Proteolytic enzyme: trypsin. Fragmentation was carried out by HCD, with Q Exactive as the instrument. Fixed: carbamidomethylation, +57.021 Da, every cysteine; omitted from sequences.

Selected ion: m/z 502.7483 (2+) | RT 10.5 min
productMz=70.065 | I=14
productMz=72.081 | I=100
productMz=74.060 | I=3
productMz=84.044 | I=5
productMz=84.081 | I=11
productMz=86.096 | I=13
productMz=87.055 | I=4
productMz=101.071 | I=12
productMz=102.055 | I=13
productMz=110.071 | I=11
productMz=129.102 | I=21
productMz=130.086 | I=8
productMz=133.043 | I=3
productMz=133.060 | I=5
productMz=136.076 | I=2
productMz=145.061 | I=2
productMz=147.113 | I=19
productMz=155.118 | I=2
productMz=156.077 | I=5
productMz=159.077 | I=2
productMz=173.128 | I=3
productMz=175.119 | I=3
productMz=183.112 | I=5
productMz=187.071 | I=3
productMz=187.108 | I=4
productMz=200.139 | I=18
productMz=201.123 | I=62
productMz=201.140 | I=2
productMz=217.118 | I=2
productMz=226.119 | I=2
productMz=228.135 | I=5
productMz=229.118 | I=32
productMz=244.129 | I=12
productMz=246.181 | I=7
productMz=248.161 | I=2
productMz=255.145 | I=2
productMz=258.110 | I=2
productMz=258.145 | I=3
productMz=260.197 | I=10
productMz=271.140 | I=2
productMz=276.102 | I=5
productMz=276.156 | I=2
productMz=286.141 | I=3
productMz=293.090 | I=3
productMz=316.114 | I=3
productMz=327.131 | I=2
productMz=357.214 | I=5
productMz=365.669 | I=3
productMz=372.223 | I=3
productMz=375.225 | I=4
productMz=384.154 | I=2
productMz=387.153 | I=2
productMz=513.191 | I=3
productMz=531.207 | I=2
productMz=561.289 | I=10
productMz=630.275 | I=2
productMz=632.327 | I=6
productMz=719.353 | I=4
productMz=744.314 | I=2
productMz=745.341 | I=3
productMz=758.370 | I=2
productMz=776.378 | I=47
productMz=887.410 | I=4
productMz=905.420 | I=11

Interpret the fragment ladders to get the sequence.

A neutral mass of 1003.482 Da follows from the precursor at m/z 502.7483 with charge 2+.

y ions, from the C-terminus, starting at water plus a proton (19.018):
y1 147.113: +128.095 = K
y2 246.181: +99.068 = V
y3 375.225: +129.044 = E
y 561.289: +186.064 = a gap that could be W, or A + D, or E + G
y 632.327: +71.038 = A
y 719.353: +87.026 = S
y 776.378: +57.025 = G
y 905.420: +129.042 = E
Taking the last y ion from MH+ leaves 99.07 = V

b ions: N-terminus first, starting mass one proton (1.007):
b2 229.118: +228.111 = a gap that could be D + L/I, or E + V, or M + P
b3 286.141: +57.023 = G
b 630.275: +344.134 = a gap, not read here
Step from the last b ion to MH+ less water: 356.20 = a gap, not read here

Together the steps give VEGSA[gap 186.064]EVK, with each open stretch written as its mass.

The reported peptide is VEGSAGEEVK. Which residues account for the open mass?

GE accounts for the 186.064 gap (calc. 186.064).
The whole peptide comes to 1003.482 Da, against 1003.482 measured.

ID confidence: very strong
Peak annotations:
147.113 → y1
246.181 → y2
375.225 → y3
561.289 → y5
632.327 → y6
719.353 → y7
776.378 → y8
905.420 → y9
229.118 → b2
286.141 → b3
630.275 → b7
129.102 → y1-H2O
130.086 → y1-NH3
357.214 → y3-H2O
758.370 → y8-H2O
887.410 → y9-H2O
201.123 → a2
258.145 → a3
145.061 → internal GS
159.077 → internal SA
187.071 → internal EG
258.110 → internal AGE
316.114 → internal GEE
387.153 → internal AGEE
72.081 → imm V
84.044 → imm E-H2O
84.081 → imm K-NH3
102.055 → imm E